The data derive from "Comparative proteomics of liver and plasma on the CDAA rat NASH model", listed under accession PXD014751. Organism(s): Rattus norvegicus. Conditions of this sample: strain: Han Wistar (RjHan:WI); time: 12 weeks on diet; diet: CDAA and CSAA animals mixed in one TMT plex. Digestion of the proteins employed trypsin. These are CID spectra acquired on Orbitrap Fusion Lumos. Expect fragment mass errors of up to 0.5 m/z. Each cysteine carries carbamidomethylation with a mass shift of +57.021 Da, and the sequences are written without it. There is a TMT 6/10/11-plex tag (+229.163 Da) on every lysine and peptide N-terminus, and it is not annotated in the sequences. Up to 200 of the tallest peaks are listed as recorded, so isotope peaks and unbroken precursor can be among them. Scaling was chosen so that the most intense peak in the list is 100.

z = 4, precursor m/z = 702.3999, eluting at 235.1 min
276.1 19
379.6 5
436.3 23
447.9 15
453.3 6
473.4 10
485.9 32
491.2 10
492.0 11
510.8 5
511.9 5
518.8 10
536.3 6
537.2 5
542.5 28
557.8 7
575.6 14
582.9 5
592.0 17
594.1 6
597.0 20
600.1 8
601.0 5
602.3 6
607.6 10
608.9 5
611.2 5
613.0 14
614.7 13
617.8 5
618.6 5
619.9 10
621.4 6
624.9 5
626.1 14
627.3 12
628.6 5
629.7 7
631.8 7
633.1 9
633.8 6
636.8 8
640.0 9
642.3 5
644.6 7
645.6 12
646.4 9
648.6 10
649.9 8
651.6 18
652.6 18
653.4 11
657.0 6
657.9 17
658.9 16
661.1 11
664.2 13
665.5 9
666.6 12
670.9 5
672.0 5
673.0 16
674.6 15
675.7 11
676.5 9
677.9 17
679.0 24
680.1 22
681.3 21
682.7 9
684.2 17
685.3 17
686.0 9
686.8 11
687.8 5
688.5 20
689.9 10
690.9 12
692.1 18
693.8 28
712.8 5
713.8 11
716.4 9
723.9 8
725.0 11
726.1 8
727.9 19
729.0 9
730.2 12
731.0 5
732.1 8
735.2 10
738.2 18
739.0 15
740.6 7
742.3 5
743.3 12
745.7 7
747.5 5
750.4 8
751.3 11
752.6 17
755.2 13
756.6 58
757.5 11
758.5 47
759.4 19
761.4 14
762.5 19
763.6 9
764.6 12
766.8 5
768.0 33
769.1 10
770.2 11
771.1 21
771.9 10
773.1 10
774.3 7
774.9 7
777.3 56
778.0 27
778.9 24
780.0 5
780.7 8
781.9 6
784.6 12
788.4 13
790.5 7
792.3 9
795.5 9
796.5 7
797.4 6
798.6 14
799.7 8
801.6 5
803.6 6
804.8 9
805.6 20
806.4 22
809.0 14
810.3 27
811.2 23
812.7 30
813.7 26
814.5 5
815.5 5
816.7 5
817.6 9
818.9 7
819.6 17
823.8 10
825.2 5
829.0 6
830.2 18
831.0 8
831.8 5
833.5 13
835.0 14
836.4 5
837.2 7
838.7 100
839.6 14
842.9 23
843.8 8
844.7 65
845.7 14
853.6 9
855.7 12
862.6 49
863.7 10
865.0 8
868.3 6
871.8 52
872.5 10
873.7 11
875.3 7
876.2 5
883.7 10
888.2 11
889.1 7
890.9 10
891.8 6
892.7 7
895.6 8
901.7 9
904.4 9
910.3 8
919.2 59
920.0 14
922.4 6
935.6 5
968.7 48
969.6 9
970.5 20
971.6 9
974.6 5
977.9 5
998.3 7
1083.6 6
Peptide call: LLGNMIVIVLGHHLGKEFTPC - confident
Elemental formula: C123[13C]8H214N30[15N]2O31S2
Theoretical neutral mass: 2805.5803 Da
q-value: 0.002
Measured neutral mass: 2805.570 Da
Specificity: one end was not made by the enzyme
Stretches of unproven order: L1-M5, V9-L10, G11-T19, P20-C21
Fragment annotation:
mz,ion
844.7,b19+++
919.2,y14++
756.6,y11++
862.6,y13++
968.7,y15++
758.5,b5
485.9,y10+++ or b7++
276.1,y2
759.4,b5 13C
648.6,b10++
1083.6,b8